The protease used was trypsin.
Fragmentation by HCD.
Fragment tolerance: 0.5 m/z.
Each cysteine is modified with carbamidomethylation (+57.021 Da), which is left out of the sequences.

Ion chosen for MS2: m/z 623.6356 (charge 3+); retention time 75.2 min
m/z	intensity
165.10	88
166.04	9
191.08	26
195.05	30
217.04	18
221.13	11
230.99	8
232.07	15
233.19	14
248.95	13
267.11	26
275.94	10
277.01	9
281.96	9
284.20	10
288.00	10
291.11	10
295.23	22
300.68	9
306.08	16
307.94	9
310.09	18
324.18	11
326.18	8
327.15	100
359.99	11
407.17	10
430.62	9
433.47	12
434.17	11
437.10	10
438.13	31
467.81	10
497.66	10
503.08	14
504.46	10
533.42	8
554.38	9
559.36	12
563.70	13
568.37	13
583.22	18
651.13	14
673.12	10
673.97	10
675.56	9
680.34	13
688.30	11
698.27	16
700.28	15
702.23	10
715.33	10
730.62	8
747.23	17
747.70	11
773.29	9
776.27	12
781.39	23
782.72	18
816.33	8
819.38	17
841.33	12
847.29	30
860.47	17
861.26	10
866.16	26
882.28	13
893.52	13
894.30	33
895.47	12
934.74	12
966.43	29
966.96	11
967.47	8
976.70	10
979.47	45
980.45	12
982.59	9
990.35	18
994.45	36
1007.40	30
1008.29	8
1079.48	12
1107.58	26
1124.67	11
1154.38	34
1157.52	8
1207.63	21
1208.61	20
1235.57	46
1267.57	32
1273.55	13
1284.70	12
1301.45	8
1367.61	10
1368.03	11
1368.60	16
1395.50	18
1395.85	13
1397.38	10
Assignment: FCADRPFLFFIQHGN
Probability: 99%
Close rivals: -
Explained intensity: 23%; Backbone bonds with an ion: 8 of 14; Precursor neutral mass: 1867.885 Da; Peptide ends: one end was not made by the enzyme; Stretches of unproven order: F1-C2, A3-D4, R5-P6, I11-Q12, H13-N15
Fragment annotation: 307.94 b2, 310.09 y3-17, 327.15 y3, 437.10 y4-18, 438.13 y4-17, 504.46 b8^2+, 568.37 y5, 688.30 y11^2+, 698.27 y6-17, 715.33 y6, 747.23 b6, 781.39 y13^2+, 894.30 b7, 895.47 b7 M+1, 1007.40 b8, 1008.29 b8 M+1, 1154.38 b9, 1301.45 b10